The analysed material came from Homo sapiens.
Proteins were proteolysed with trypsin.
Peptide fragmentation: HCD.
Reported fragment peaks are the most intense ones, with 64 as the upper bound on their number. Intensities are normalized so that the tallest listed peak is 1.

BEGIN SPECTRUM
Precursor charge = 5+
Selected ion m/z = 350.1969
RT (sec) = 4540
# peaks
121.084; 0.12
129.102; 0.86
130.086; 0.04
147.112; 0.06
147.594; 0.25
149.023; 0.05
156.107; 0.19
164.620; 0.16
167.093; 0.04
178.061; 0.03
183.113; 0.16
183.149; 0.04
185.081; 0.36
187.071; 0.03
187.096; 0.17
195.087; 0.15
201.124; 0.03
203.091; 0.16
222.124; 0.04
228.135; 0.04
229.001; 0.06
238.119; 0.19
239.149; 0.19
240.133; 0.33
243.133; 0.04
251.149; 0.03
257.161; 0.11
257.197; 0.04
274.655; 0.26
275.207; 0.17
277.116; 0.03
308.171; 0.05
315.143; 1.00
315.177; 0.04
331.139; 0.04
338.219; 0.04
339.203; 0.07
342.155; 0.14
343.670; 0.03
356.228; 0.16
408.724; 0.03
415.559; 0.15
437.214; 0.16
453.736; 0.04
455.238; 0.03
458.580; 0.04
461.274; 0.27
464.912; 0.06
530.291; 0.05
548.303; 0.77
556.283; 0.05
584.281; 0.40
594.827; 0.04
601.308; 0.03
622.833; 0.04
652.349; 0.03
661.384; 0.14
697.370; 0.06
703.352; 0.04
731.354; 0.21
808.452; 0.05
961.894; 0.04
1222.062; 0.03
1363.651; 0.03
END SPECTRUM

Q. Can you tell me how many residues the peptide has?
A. Peptide length = 15 residues.

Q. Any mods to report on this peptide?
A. No, there is none to report.

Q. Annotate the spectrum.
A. 147.112 (y1+), 275.207 (y2+), 461.274 (y4+), 548.303 (y5+), 274.655 (y5++), 661.384 (y6+), 808.452 (y7+), 622.833 (y11++), 415.559 (y11+++), 257.161 (b2+), 356.228 (b3+), 697.370 (b6+), 129.102 (y1-H2O+), 130.086 (y1-NH3+), 257.197 (y2-H2O+), 530.291 (y5-H2O+), 239.149 (b2-H2O+), 240.133 (b2-NH3+), 338.219 (b3-H2O+), 339.203 (b3-NH3+), 308.171 (internal-GHL), 342.155 (internal-FGH), 437.214 (internal-GHLE), 455.238 (internal-FGHL)

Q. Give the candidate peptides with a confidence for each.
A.
1) KQVFGHLEFLSGEKK (secure)

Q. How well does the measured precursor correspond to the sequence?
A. Since the calculated m/z is 350.1966, the error works out to +0.9 ppm.